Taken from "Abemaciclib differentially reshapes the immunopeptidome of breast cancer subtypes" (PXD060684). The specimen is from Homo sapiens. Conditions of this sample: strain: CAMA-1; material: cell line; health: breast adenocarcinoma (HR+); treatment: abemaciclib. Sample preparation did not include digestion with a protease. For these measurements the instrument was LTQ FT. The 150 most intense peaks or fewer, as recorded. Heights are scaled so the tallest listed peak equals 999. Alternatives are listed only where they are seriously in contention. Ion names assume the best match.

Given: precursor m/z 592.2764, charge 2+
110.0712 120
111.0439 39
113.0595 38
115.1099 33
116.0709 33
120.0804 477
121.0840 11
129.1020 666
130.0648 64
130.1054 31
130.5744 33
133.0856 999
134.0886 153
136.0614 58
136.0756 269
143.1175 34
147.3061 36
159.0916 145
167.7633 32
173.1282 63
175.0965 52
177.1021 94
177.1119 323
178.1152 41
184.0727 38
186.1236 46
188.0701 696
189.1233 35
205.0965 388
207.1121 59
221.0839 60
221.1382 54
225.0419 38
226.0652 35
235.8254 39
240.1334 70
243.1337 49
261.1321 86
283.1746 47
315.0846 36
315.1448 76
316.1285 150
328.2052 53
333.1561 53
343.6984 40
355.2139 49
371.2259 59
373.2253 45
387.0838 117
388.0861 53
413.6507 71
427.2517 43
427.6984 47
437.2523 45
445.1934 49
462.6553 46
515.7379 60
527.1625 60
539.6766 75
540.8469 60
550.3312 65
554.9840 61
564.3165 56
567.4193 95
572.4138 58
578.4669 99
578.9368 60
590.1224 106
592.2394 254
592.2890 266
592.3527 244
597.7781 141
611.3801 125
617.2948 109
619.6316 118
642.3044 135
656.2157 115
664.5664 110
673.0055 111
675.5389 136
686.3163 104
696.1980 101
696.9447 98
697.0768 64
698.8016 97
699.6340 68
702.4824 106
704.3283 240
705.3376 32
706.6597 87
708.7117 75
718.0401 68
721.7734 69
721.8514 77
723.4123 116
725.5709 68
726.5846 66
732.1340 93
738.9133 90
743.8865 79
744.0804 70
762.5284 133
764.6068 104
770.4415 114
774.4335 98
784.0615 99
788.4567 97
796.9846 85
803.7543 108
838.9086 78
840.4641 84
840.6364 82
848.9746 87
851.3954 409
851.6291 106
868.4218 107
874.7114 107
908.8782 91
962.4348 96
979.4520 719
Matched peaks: 120.0804 (F immonium) | 121.0840 (F immonium isotope) | 159.0916 (W immonium) | 205.0965 (y1) | 315.1448 (y2-H2O) | 316.1285 (y2-NH3) | 333.1561 (y2) | 355.2139 (b3-H2O) | 373.2253 (b3) | 445.1934 (LDES internal) | 617.2948 (b5) | 686.3163 (b6-H2O) | 704.3283 (b6) | 705.3376 (b6 isotope) | 851.3954 (b7) | 962.4348 (b8-NH3) | 979.4520 (b8)
Best match: KMLDESFQW (near certain)
Precursor error: +0.3 ppm
Backbone bonds with an ion: 5 of 8